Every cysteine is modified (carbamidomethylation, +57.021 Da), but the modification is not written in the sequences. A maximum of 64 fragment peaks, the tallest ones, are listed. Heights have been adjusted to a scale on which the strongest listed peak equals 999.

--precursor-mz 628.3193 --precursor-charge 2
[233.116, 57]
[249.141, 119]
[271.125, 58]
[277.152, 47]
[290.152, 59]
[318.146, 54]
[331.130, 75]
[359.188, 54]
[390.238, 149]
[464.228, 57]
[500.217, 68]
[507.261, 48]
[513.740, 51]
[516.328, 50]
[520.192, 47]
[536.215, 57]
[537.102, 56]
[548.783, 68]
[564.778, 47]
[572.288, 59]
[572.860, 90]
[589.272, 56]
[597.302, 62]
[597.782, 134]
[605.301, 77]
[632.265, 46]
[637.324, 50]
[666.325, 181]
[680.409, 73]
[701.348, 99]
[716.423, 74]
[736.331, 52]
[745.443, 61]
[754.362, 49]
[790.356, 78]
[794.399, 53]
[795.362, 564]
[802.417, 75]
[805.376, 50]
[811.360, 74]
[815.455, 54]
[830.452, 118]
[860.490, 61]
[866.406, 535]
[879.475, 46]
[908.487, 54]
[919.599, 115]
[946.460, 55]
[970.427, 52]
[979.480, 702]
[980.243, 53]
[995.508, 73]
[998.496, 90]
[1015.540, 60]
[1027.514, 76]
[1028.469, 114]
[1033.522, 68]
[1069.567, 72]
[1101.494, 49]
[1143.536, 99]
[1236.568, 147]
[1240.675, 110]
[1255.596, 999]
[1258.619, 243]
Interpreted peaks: b2 (277.152); b3 (390.238); y6 (666.325); y7 (795.362); y8 (866.406); y9 (979.480)
Leading candidate: LYLAENGYNAK, probability 0.90
Chemical formula: C57H86N14O18
Backbone bonds with an ion: 4 of 10

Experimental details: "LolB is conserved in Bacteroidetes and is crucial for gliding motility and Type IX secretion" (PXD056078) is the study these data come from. The sample material stems from Flavobacterium johnsoniae. Proteolysis: trypsin. Note that the instrument was timsTOF Pro.